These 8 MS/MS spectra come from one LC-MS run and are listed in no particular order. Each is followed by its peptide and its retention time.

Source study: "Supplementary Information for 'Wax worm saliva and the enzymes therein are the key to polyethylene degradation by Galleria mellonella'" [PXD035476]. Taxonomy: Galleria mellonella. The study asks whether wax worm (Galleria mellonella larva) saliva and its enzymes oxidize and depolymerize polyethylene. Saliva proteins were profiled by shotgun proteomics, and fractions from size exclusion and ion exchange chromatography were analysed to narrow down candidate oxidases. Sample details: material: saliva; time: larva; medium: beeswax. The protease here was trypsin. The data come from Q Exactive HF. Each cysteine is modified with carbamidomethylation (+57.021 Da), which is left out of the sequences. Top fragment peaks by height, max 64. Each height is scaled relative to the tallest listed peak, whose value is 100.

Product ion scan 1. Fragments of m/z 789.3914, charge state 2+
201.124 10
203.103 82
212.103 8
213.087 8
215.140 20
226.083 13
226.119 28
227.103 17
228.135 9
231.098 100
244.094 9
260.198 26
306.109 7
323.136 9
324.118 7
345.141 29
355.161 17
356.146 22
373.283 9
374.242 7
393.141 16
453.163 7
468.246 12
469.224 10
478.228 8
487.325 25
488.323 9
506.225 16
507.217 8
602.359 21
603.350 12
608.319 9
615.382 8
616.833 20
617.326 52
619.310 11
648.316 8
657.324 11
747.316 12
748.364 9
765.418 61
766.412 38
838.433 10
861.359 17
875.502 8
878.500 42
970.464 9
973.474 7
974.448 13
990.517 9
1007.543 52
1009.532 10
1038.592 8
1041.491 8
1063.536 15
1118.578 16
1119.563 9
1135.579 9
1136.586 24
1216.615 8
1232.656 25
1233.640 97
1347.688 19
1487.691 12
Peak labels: 260.198 y2; 373.283 y3; 487.325 y4; 765.418 y6; 878.500 y7; 1007.543 y8; 1136.586 y9; 1233.640 y10; 617.326 y10++; 1347.688 y11; 231.098 b2; 345.141 b3; 990.517 y8-NH3; 1118.578 y9-H2O; 1119.563 y9-NH3; 1216.615 y10-NH3; 608.319 y10-H2O++; 213.087 b2-H2O; 203.103 a2; 212.103 int NP; 226.083 int EN-H2O; 227.103 int PQ(+0.98); 228.135 int NI; 244.094 int EN; 356.146 int PQ(+0.98)E; 393.141 int YDN; 506.225 int IYDN; 747.316 int PQ(+0.98)EIYD
Best match: TENPQ(+0.98)EIYDNILK (0.98)
Recorded at 51.1 min

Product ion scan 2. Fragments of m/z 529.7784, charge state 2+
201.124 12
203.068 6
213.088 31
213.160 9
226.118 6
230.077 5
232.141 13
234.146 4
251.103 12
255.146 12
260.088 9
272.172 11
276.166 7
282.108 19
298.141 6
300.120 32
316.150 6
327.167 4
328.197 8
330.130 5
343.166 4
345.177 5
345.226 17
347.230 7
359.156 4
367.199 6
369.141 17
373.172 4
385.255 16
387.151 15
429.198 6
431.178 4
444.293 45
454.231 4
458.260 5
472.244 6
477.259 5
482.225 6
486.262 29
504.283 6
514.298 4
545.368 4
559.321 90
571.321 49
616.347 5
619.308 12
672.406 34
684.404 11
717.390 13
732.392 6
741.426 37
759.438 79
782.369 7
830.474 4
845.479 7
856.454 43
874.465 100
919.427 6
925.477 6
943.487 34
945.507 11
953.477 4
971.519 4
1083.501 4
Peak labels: 232.141 y2; 345.226 y3; 444.293 y4; 559.321 y5; 672.406 y6; 759.438 y7; 874.465 y8; 971.519 y9; 486.262 y9++; 300.120 b3; 387.151 b4; 328.197 y3-NH3; 741.426 y7-H2O; 856.454 y8-H2O; 477.259 y9-H2O++; 282.108 b3-H2O; 369.141 b4-H2O; 482.225 b5-H2O; 359.156 a4; 201.124 int SI; 203.068 int DS; 213.088 int PD; 213.160 int VL; 298.141 int DSI-H2O; 316.150 int DSI; 431.178 int DSID
Best match: SPDSIDVLGR (0.99)
Recorded at 27.6 min

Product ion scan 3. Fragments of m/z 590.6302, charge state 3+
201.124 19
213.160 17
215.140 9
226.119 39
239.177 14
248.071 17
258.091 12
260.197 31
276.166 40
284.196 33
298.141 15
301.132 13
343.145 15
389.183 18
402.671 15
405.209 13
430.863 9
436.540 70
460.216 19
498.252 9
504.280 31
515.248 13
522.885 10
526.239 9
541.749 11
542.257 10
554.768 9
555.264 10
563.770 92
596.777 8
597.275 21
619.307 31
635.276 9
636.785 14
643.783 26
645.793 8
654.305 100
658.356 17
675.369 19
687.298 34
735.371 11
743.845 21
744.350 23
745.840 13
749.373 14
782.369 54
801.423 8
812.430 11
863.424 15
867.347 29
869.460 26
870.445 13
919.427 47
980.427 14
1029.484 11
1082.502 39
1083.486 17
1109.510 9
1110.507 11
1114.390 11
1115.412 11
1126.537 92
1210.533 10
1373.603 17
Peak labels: 260.197 y2; 675.369 y6; 812.430 y7; 869.460 y8; 1029.484 y9; 515.248 y9++; 1126.537 y10; 563.770 y10++; 643.783 y11++; 1373.603 y12; 687.298 y12++; 743.845 y13++; 284.196 b3; 1109.510 y10-NH3; 554.768 y10-H2O++; 555.264 y10-NH3++; 635.276 y11-NH3++; 744.350 y13++ 13C; 1110.507 y10-NH3 13C
Best match: LAVISCPCGHTANEIK (0.99)
Recorded at 21.4 min

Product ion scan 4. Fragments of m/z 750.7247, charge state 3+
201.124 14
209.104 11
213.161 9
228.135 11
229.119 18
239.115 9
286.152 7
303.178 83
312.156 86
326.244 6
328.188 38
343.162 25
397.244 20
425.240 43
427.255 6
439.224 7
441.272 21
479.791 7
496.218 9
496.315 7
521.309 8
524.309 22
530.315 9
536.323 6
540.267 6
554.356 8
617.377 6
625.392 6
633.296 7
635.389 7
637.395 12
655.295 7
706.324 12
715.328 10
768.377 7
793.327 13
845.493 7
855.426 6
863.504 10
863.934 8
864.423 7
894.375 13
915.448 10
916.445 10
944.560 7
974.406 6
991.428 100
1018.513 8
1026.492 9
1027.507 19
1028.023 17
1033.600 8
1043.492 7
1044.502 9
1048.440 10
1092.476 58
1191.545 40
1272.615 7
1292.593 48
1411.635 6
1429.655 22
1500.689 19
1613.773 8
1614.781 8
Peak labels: 303.178 y2; 633.296 y5; 793.327 y6; 894.375 y7; 991.428 y8; 496.218 y8++; 1092.476 y9; 1191.545 y10; 1292.593 y11; 1429.655 y12; 715.328 y12++; 1500.689 y13; 1613.773 y14; 863.934 y15++; 312.156 b3; 425.240 b4; 524.309 b5; 637.395 b6; 479.791 b9++; 530.315 b10++; 286.152 y2-NH3; 974.406 y8-NH3; 1411.635 y12-H2O; 706.324 y12-H2O++; 855.426 y15-NH3++; 1018.513 y18-H2O++; 521.309 b10-H2O++; 397.244 a4; 496.315 a5; 201.124 int TV; 209.104 int AH; 213.161 int LV; 229.119 int DL; 239.115 int HT; 326.244 int LVI; 328.188 int VDL; 427.255 int VDLV; 441.272 int DLVI; 1614.781 y14 13C
Best match: PVDLVIIAHTVTPTCNTDQR (0.99)
Recorded at 43.3 min

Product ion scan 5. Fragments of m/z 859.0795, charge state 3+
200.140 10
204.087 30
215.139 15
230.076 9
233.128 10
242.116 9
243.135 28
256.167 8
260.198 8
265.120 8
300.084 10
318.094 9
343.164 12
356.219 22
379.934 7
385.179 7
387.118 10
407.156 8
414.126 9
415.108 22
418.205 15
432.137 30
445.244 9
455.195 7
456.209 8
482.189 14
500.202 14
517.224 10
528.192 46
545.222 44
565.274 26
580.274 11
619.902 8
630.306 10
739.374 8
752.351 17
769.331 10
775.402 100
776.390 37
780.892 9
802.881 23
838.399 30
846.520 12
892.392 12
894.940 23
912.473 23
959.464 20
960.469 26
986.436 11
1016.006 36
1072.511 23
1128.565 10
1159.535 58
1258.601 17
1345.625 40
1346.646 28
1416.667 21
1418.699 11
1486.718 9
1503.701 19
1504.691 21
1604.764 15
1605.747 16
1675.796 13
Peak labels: 418.205 y4; 565.274 y5; 775.402 y7; 912.473 y8; 580.274 y10++; 1258.601 y11; 1345.625 y12; 752.351 y14++; 1604.764 y15; 802.881 y15++; 1675.796 y16; 838.399 y16++; 894.940 y17++; 959.464 y18++; 1016.006 y19++; 318.094 b3; 432.137 b4; 545.222 b5; 1072.511 b10; 1159.535 b11; 1416.667 b14; 1503.701 b15; 300.084 b3-H2O; 414.126 b4-H2O; 415.108 b4-NH3; 528.192 b5-NH3; 769.331 b7-H2O; 892.392 b17-NH3++; 517.224 a5; 215.139 int IE-CO; 230.076 int DN; 243.135 int IE; 343.164 int DNI; 356.219 int IIE; 1504.691 b15 13C
Best match: N(+0.98)SDNIIEIATSASVSCHPIFGADR (0.90)
Recorded at 64.5 min

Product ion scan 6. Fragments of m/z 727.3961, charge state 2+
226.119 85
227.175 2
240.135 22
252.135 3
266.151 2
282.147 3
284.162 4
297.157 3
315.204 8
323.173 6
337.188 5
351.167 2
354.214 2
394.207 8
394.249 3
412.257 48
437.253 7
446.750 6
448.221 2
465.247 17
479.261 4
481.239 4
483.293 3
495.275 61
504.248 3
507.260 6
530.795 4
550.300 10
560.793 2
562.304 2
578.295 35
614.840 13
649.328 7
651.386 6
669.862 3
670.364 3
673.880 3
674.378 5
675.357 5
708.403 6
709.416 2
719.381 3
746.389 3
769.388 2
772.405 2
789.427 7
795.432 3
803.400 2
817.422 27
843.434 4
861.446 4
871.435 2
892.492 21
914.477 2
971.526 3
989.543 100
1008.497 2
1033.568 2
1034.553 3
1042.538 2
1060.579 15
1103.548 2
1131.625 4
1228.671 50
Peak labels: 315.204 y3; 412.257 y4; 483.293 y5; 651.386 y7; 708.403 y8; 795.432 y9; 892.492 y10; 446.750 y10++; 989.543 y11; 495.275 y11++; 1060.579 y12; 530.795 y12++; 1131.625 y13; 1228.671 y14; 614.840 y14++; 226.119 b2; 323.173 b3; 394.207 b4; 465.247 b5; 562.304 b6; 746.389 b8; 803.400 b9; 1042.538 b12; 394.249 y4-H2O; 971.526 y11-H2O; 669.862 y15-H2O++; 670.364 y15-NH3++; 448.221 b5-NH3; 437.253 a5; 240.135 int PAA; 266.151 int APP; 282.147 int PPS; 297.157 int QPA; 337.188 int PAAP; 481.239 int PSGPAA; 507.260 int PPSGPA
Best match: PQPAAPPSGPAAPPAK (0.99)
Recorded at 13.5 min

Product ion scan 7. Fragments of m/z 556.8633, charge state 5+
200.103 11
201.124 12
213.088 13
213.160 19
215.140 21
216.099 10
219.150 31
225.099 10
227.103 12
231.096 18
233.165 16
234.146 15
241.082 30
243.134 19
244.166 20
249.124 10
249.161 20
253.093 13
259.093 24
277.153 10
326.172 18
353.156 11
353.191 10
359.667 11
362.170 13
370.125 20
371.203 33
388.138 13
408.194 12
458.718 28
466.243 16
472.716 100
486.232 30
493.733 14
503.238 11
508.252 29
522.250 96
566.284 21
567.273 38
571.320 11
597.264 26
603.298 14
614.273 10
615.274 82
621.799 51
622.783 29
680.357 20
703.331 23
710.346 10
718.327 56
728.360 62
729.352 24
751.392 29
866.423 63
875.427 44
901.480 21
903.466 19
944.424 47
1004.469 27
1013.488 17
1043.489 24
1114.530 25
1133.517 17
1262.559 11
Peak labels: 234.146 y2; 371.203 y3; 486.232 y4; 615.274 y5; 728.360 y6; 875.427 y7; 1004.469 y8; 1133.517 y9; 1262.559 y10; 216.099 b2; 353.156 b3; 466.243 b4; 603.298 b5; 718.327 b6; 359.667 b6++; 408.194 b7++; 944.424 b8; 472.716 b8++; 1043.489 b9; 522.250 b9++; 1114.530 b10; 621.799 b11++; 703.331 b12++; 353.191 y3-H2O; 597.264 y5-H2O; 710.346 y6-H2O; 493.733 y8-H2O++; 622.783 y10-H2O++; 200.103 int AQ; 213.088 int DP; 215.140 int LE-CO; 225.099 int HS; 227.103 int PE; 231.096 int EE-CO; 241.082 int EE-H2O; 243.134 int LE; 249.161 int YL-CO; 253.093 int HD; 259.093 int EE; 277.153 int YL; 326.172 int PEV; 370.125 int EEE-H2O; 388.138 int EEE; 503.238 int HLHD
Best match: SQHLHDPEVAQYLEEEFIEDHSK (0.99)
Recorded at 47.7 min

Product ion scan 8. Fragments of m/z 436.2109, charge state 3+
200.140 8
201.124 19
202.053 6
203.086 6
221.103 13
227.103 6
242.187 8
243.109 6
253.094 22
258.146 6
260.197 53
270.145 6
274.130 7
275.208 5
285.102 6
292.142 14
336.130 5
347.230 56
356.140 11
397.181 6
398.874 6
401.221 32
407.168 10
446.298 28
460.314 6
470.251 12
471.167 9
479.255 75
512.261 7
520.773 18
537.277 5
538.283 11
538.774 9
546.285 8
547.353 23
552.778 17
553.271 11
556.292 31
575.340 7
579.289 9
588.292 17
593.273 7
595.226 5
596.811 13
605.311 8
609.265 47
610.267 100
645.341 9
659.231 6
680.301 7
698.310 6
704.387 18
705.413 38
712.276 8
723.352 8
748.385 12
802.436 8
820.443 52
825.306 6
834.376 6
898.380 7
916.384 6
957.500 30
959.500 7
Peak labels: 260.197 y2; 347.230 y3; 446.298 y4; 547.353 y5; 705.413 y7; 820.443 y8; 957.500 y9; 479.255 y9++; 552.778 y10++; 588.292 y11++; 203.086 b2; 659.231 b6; 242.187 y2-H2O; 802.436 y8-H2O; 470.251 y9-H2O++; 520.773 y10-CH4SO++; 556.292 y11-CH4SO++; 579.289 y11-H2O++; 201.124 int TV; 253.094 int HD; 285.102 int M(+15.99)H; 356.140 int AM(+15.99)H; 471.167 int AM(+15.99)HD
Best match: MAM(+15.99)HDGTTVSLK (0.99)
Recorded at 8.0 min